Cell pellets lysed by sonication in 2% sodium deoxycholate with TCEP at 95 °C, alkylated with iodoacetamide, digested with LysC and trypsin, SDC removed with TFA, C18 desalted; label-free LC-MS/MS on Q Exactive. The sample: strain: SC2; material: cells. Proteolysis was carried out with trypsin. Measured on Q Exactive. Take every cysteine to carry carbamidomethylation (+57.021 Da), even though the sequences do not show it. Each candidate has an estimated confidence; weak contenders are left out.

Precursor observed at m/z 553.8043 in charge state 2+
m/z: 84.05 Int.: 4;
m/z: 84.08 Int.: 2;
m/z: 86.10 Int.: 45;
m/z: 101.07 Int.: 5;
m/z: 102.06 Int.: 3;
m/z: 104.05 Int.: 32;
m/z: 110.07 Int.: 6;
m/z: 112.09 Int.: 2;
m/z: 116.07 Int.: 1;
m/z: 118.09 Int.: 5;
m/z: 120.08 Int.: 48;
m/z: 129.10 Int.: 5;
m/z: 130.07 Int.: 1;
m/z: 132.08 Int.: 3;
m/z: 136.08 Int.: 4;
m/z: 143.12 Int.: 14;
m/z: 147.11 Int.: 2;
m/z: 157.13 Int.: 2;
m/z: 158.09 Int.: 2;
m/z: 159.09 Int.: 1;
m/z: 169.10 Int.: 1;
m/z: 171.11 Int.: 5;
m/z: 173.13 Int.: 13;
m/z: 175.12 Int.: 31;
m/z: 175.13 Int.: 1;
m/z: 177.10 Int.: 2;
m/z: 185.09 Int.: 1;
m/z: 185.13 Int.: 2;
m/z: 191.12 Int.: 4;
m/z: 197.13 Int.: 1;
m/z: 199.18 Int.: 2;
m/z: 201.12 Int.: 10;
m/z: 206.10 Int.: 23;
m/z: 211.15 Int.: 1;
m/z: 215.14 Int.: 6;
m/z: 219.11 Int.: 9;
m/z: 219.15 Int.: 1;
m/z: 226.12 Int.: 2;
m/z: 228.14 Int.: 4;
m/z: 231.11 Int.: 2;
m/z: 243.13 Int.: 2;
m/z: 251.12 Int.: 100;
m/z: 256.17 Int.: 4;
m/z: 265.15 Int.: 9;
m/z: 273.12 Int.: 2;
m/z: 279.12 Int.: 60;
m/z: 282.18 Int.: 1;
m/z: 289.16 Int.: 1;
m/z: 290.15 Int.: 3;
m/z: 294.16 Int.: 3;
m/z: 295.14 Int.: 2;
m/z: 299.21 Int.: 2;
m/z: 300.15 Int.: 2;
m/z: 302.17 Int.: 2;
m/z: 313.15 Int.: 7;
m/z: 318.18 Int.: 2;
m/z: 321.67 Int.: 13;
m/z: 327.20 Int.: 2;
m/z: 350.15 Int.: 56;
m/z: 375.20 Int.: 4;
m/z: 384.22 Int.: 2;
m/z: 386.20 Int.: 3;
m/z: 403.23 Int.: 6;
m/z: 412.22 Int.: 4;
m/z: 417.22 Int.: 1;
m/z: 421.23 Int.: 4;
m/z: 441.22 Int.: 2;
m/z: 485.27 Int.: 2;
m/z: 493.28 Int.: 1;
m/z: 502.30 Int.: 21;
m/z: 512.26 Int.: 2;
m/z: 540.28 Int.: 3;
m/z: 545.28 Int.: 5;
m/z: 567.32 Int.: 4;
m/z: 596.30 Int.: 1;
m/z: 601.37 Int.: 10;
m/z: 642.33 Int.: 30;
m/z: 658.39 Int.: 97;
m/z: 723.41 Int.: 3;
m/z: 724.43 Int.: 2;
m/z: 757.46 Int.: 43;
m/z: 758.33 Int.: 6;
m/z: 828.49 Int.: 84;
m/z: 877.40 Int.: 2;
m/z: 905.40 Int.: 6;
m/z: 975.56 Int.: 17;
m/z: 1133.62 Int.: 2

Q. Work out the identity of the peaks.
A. y1 +R = 175.12, y2 +D = 290.15, y3 +I = 403.23, y4 +V = 502.30, y5 +V = 601.37, y6 +G = 658.39, y7 +V = 757.46, y8 +A = 828.49, y9 +F = 975.56, b2 +MF = 279.12, b3 +A = 350.15, y1-NH3 = 158.09, y2-NH3 = 273.12, y3-NH3 = 386.20, y4-NH3 = 485.27, a2 = 251.12, int. AV-CO = 143.12, int. AV = 171.11, int. FA-CO = 191.12, int. FA = 219.11, int. AVG = 228.14, int. VGV = 256.17, int. FAV = 318.18, int. AVGV = 327.20, int. FAVG = 375.20, imm L/I = 86.10, imm M = 104.05, imm R-NH3 = 112.09, imm F = 120.08

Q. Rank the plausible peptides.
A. MFAVGVVIDR (prob. 99%)
Apparently also in the isolation window: GVHFAMDFLPQQNR/3 at m/z 553.94, with y2 = 289.16, b3 = 294.16, y3 = 417.22, b4 = 441.22, b5 = 512.26, y4 = 545.28, y5 = 642.33, b7 = 758.33, b8 = 905.40